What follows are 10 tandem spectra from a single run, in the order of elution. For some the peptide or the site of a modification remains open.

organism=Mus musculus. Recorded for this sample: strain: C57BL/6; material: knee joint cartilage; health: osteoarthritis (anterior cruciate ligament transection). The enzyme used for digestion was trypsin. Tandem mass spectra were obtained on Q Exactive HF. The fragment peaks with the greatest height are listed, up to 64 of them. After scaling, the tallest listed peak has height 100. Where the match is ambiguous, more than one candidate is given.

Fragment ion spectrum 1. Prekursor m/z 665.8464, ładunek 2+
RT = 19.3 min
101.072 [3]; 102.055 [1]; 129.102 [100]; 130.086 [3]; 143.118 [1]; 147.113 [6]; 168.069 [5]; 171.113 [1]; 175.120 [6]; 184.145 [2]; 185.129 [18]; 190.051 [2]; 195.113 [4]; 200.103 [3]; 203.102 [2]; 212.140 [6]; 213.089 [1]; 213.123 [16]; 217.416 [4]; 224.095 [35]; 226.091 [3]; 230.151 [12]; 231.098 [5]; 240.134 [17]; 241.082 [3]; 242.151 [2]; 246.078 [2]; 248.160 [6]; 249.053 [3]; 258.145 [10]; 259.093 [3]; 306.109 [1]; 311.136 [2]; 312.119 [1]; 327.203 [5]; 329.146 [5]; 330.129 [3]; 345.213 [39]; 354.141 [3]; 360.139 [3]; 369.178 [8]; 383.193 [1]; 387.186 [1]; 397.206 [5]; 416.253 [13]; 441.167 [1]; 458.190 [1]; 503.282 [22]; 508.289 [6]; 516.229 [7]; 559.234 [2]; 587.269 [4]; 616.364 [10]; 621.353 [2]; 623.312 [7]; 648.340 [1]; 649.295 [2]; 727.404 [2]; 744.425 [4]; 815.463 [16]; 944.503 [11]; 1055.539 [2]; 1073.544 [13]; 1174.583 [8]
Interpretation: (cam)-VTEEAQISAPTK
Estimated probability: 0.85
Other possibilities: none
Neutral mass: 1329.678 Da
Peak annotations:
  101.072 imm. Q
  102.055 imm. E
  129.102 a1
  130.086 y1-NH3
  147.113 y1
  200.103 internal AQ
  203.102 internal TE-CO
  213.089 internal TE-H2O
  230.151 a2
  231.098 internal TE
  240.134 b2-H2O
  241.082 internal EE-H2O
  242.151 internal QI
  248.160 y2
  258.145 b2
  259.093 internal EE
  311.136 internal EAQ-H2O
  312.119 internal EEA-H2O
  327.203 y3-H2O
  329.146 internal EAQ
  330.129 internal EEA
  345.213 y3
  360.139 internal TEE
  369.178 b3-H2O
  387.186 b3
  416.253 y4
  458.190 internal EEAQ
  503.282 y5
  516.229 b4
  587.269 b5
  616.364 y6
  727.404 y7-NH3
  744.425 y7
  815.463 y8
  944.503 y9
  1055.539 y10-H2O
  1073.544 y10
  1174.583 y11

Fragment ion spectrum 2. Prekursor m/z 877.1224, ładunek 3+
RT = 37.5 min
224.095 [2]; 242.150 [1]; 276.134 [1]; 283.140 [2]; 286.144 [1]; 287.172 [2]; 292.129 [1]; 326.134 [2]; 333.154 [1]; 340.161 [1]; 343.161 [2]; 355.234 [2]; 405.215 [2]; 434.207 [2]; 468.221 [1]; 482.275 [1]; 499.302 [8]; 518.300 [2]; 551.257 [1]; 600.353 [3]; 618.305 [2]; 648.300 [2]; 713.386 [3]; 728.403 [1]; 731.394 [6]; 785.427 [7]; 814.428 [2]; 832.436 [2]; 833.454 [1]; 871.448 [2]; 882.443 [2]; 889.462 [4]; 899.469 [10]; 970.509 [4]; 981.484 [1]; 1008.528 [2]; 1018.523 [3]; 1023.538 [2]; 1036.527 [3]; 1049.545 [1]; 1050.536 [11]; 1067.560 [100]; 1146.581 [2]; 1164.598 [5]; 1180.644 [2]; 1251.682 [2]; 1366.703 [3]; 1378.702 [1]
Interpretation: (cam)-TKTETITGFQVDAIPANGQTPVQR
Estimated probability: 0.75
Other possibilities: none
Neutral mass: 2628.345 Da
Peak annotations:
  276.134 internal FQ
  283.140 internal PAN
  287.172 b2
  333.154 internal GFQ
  340.161 internal PANG
  343.161 internal QVD
  434.207 internal TGFQ
  468.221 internal PANGQ
  482.275 y4-NH3
  499.302 y4
  600.353 y5
  618.305 b5
  713.386 b6-H2O
  728.403 y6
  731.394 b6
  785.427 y7
  814.428 b7-H2O
  832.436 b7
  871.448 parent-NH3³⁺
  882.443 y8-NH3
  889.462 b8
  899.469 y8
  970.509 y9
  1018.523 b9-H2O
  1036.527 b9
  1049.545 y10-H2O
  1050.536 y10-NH3
  1067.560 y10
  1146.581 b10-H2O
  1164.598 b10
  1180.644 y11
  1251.682 y12
  1366.703 y13
  1378.702 b12

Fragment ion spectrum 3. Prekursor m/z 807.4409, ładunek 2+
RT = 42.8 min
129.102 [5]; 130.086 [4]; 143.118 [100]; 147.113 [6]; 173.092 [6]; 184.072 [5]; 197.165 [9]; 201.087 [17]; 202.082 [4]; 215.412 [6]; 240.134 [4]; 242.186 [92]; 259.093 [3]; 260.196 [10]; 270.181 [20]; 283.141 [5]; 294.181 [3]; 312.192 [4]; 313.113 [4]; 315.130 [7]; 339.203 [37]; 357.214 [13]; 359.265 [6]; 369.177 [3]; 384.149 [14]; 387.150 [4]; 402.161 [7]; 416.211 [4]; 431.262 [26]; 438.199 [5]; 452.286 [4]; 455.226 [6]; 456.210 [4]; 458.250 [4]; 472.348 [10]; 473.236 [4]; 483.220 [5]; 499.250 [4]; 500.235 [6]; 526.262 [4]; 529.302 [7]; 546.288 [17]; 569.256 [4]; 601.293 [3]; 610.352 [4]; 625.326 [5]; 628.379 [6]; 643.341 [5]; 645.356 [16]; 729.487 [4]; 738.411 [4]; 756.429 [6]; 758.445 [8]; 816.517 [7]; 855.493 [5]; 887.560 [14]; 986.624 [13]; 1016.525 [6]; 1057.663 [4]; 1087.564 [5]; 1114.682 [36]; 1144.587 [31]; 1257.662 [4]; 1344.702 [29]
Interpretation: (cam)-LVSIGAEEIVDGNLK
Estimated probability: 0.70
Other possibilities: none
Neutral mass: 1612.867 Da
Peak annotations:
  129.102 y1-H2O
  130.086 y1-NH3
  143.118 a1
  147.113 y1
  173.092 internal AE-CO
  201.087 internal AE
  242.186 a2
  259.093 internal EE
  260.196 y2
  270.181 b2
  339.203 b3-H2O
  357.214 b3
  387.150 internal GAEE
  431.262 y4
  452.286 b4-H2O
  546.288 y5
  645.356 y6
  758.445 y7
  1016.525 y9
  1087.564 y10
  1144.587 y11
  1257.662 y12
  1344.702 y13

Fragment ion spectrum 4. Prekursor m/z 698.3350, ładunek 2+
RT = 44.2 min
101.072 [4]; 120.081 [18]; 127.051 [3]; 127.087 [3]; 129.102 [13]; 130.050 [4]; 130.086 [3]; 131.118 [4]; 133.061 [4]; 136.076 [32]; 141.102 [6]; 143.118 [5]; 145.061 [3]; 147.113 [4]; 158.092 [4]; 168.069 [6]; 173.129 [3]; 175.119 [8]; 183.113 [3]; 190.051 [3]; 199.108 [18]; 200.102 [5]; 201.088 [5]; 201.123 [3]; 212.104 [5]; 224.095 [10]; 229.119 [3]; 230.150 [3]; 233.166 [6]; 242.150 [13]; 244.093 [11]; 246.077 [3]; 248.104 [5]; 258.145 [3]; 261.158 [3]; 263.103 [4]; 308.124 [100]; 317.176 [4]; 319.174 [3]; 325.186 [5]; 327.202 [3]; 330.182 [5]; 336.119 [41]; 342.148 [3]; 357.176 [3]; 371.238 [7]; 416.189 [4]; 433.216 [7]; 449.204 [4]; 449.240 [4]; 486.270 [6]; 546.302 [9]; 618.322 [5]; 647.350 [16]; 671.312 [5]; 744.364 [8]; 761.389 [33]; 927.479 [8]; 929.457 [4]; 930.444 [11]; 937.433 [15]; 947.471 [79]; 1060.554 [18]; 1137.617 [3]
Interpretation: (cam)-DYIWNTLNSGR
Estimated probability: 0.70
Other possibilities: none
Neutral mass: 1394.655 Da
Peak annotations:
  136.076 imm. Y
  145.061 a1
  158.092 y1-NH3
  175.119 y1
  308.124 a2
  319.174 y3
  336.119 b2
  416.189 y4-NH3
  433.216 y4
  449.204 b3
  546.302 y5
  647.350 y6
  744.364 y7-NH3
  761.389 y7
  929.457 y8-H2O
  930.444 y8-NH3
  947.471 y8
  1060.554 y9

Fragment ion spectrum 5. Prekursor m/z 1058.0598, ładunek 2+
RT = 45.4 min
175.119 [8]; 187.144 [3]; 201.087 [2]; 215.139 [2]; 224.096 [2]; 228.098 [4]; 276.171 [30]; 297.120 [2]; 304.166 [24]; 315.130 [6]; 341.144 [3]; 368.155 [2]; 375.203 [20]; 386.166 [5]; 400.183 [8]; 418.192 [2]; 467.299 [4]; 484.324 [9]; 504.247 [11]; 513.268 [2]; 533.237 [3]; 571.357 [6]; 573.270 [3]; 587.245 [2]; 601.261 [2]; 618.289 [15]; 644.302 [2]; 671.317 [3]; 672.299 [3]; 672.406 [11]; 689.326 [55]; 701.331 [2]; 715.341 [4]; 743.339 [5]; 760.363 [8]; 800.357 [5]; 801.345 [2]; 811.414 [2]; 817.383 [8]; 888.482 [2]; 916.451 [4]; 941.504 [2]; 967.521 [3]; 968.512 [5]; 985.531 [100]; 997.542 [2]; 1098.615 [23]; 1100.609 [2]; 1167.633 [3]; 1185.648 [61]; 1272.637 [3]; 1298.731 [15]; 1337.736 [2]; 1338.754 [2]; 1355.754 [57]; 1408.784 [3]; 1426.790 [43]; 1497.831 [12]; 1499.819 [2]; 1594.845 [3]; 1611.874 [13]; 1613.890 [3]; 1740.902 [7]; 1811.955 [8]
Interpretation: (cam)-VFAENAAGLSLPSETSPLVR
Estimated probability: 0.55
Other possibilities: none
Neutral mass: 2114.105 Da
Peak annotations:
  175.119 y1
  201.087 internal AE
  276.171 a2
  297.120 internal AEN-H2O
  304.166 b2
  315.130 internal AEN
  375.203 b3
  386.166 internal AENA
  467.299 y4-NH3
  484.324 y4
  504.247 b4
  571.357 y5
  601.261 b5-NH3
  618.289 b5
  671.317 b6-H2O
  672.299 b6-NH3
  672.406 y6
  689.326 b6
  743.339 b7-NH3
  760.363 b7
  800.357 b8-NH3
  817.383 b8
  888.482 y8
  967.521 y9-H2O
  968.512 y9-NH3
  985.531 y9
  1098.615 y10
  1167.633 y11-H2O
  1185.648 y11
  1298.731 y12
  1337.736 y13-H2O
  1355.754 y13
  1408.784 y14-H2O
  1426.790 y14
  1497.831 y15
  1594.845 y16-NH3
  1611.874 y16
  1740.902 y17
  1811.955 y18

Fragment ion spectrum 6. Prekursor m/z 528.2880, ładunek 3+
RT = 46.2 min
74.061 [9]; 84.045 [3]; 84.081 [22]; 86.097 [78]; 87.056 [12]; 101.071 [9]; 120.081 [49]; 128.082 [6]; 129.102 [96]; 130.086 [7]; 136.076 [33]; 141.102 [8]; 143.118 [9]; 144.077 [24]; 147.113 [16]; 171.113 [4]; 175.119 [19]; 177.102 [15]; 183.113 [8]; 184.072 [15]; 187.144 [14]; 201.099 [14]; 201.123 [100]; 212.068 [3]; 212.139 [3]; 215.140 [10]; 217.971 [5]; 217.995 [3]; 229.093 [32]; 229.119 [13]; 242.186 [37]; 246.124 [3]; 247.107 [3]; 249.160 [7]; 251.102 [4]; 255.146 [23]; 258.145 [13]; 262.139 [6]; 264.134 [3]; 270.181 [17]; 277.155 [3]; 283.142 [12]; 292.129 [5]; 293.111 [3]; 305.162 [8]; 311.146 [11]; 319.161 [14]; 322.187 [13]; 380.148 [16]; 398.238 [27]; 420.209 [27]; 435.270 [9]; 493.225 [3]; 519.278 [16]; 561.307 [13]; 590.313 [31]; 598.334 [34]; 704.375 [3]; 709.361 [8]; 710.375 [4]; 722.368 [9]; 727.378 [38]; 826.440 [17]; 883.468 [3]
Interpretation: (cam)-VIQYFATIAVTGDK
Estimated probability: 0.70
Other possibilities: none
Neutral mass: 1581.842 Da
Peak annotations:
  74.061 y1²⁺
  84.045 imm. Q-NH3
  84.081 imm. K-NH3
  86.097 imm. L/I
  101.071 imm. Q
  120.081 imm. F
  129.102 a1
  130.086 y1-NH3
  136.076 imm. Y
  143.118 internal AV-CO
  147.113 y1
  171.113 internal AV
  183.113 internal VT-H2O
  187.144 internal TI-CO
  201.123 internal VT
  215.140 internal TI
  242.186 a2
  258.145 internal VTG
  262.139 y2
  264.134 internal QY-CO
  270.181 b2
  292.129 internal QY
  319.161 y3
  398.238 b3
  420.209 y4
  519.278 y5
  561.307 b4
  590.313 y6

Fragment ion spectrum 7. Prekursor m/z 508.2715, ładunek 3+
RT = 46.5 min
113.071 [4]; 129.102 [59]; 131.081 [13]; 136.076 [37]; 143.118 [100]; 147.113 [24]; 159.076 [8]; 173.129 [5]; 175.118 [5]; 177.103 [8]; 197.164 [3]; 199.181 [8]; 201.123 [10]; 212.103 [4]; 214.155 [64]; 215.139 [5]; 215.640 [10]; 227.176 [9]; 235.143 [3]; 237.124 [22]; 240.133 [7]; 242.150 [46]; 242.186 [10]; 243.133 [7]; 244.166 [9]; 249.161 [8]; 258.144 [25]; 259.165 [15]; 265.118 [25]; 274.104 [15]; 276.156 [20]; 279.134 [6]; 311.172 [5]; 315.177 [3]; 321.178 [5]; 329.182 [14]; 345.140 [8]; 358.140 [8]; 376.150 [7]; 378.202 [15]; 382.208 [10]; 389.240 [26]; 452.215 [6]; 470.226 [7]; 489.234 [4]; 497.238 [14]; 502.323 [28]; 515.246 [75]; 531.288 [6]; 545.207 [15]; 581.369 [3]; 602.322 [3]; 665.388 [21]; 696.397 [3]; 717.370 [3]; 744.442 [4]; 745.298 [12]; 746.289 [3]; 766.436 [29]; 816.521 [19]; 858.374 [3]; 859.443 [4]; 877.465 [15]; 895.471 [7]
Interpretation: (cam)-LASADIETYLLEK
Estimated probability: 0.75
Other possibilities: none
Neutral mass: 1521.793 Da
Peak annotations:
  129.102 y1-H2O
  131.081 internal AS-CO
  136.076 imm. Y
  143.118 a1
  147.113 y1
  159.076 internal AS
  199.181 internal LL-CO
  214.155 a2
  215.139 internal IE-CO
  227.176 internal LL
  237.124 internal TY-CO
  242.150 b2
  243.133 internal IE
  258.144 y2-H2O
  265.118 internal TY
  274.104 internal SAD
  276.156 y2
  311.172 b3-H2O
  329.182 b3
  345.140 internal ASAD
  378.202 internal TYL
  382.208 b4-H2O
  389.240 y3
  497.238 b5-H2O
  502.323 y4
  515.246 b5
  665.388 y5
  766.436 y6
  877.465 y7-H2O
  895.471 y7

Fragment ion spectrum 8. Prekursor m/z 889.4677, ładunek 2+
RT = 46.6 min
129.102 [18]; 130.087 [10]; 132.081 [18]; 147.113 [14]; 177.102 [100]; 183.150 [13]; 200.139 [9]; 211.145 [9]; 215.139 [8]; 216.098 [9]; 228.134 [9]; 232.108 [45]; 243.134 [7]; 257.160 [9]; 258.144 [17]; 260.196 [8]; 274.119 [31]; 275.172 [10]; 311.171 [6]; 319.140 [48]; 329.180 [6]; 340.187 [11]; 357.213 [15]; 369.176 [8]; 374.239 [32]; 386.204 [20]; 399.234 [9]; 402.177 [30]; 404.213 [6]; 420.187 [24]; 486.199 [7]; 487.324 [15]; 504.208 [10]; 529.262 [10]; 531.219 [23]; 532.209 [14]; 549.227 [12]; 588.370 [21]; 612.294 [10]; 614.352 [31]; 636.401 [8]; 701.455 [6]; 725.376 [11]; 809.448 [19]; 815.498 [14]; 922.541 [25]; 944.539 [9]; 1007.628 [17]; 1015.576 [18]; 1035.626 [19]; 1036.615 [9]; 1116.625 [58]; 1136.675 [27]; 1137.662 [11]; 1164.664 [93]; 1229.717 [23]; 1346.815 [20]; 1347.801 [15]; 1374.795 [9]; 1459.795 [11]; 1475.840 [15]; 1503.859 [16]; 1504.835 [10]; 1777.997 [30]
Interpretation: (cam)-FNTEITAENLTINLK
Estimated probability: 0.70
Other possibilities: none
Neutral mass: 1776.921 Da
Peak annotations:
  129.102 y1-H2O
  130.087 y1-NH3
  147.113 y1
  177.102 a1
  200.139 internal NL-CO
  215.139 internal IT
  216.098 internal NT
  228.134 internal NL
  243.134 internal EI
  260.196 y2
  311.171 internal NLT-H2O
  319.140 b2
  329.180 internal NLT
  357.213 y3-NH3
  374.239 y3
  402.177 b3-H2O
  420.187 b3
  487.324 y4
  531.219 b4-H2O
  532.209 b4-NH3
  549.227 b4
  588.370 y5
  701.455 y6
  815.498 y7
  944.539 y8
  1015.576 y9
  1116.625 y10
  1229.717 y11
  1459.795 y13

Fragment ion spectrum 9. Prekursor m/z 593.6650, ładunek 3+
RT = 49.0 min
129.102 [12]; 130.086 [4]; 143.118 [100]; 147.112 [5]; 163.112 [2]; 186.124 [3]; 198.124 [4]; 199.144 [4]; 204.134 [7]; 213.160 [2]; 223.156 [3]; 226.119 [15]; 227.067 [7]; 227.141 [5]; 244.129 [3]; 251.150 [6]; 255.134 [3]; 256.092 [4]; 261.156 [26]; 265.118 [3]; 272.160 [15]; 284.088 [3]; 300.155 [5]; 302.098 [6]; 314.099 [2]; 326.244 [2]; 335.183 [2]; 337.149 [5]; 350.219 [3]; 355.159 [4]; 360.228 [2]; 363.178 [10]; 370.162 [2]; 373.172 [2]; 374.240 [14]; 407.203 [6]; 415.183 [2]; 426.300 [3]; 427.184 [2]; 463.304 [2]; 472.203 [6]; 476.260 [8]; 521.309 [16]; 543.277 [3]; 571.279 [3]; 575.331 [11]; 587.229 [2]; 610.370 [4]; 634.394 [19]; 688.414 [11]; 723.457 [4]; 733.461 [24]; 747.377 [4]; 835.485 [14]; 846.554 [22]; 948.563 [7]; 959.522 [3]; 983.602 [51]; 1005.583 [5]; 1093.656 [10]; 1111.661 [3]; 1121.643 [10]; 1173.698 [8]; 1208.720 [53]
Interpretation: (cam)-IEDGVPQHLVLFLGGK
Estimated probability: 0.75
Other possibilities: none
Neutral mass: 1777.973 Da
Peak annotations:
  129.102 y1-H2O
  130.086 y1-NH3
  143.118 a1
  147.112 y1
  186.124 y2-H2O
  198.124 internal PQ-CO
  204.134 y2
  213.160 internal LV
  223.156 internal HL-CO
  226.119 internal PQ
  244.129 y3-NH3
  251.150 internal HL
  261.156 y3
  272.160 a2
  284.088 internal EDG-H2O
  300.155 b2
  302.098 internal EDG
  326.244 internal LVL
  350.219 internal HLV
  360.228 internal VLF
  363.178 internal PQH
  374.240 y4
  415.183 b3
  463.304 internal HLVL
  472.203 b4
  476.260 internal PQHL
  521.309 y5
  543.277 a5
  571.279 b5
  575.331 internal PQHLV
  634.394 y6
  688.414 internal PQHLVL
  733.461 y7
  983.602 y9
  1111.661 y10
  1208.720 y11

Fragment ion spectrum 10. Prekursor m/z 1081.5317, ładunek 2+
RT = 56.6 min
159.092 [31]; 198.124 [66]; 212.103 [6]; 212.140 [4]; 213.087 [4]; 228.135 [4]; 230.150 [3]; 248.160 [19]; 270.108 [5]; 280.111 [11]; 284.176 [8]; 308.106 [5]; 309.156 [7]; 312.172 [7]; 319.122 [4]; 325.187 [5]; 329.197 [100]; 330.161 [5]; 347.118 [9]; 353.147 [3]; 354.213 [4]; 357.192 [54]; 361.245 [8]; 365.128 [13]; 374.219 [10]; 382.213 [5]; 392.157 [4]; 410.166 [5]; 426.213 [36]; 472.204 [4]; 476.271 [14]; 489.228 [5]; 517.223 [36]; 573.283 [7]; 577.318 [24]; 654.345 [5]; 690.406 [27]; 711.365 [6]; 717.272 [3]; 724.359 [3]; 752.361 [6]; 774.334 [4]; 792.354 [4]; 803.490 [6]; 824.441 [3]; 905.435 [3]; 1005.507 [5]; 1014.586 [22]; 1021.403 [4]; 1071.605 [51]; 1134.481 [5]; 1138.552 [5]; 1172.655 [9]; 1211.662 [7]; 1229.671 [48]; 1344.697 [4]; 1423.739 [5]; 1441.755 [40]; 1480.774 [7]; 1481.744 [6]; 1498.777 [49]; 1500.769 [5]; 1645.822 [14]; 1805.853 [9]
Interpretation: (cam)-IWC(cam)FGPDGTGPNILTDITK
Estimated probability: 0.75
Other possibilities: none
Neutral mass: 2161.049 Da
Peak annotations:
  159.092 imm. W
  212.103 internal PN
  213.087 internal PD
  228.135 internal NI
  230.150 y2-H2O
  248.160 y2
  270.108 internal GPD
  280.111 internal C(cam)F-CO
  308.106 internal C(cam)F
  319.122 internal WC(cam)-CO
  325.187 internal PNI
  329.197 a2
  347.118 internal WC(cam)
  357.192 b2
  361.245 y3
  365.128 internal C(cam)FG
  476.271 y4
  489.228 a3
  517.223 b3
  577.318 y5
  654.345 internal PNILTD
  690.406 y6
  803.490 y7
  1014.586 y9
  1071.605 y10
  1172.655 y11
  1211.662 y12-H2O
  1229.671 y12
  1344.697 y13
  1423.739 y14-H2O
  1441.755 y14
  1480.774 y15-H2O
  1481.744 y15-NH3
  1498.777 y15
  1805.853 y17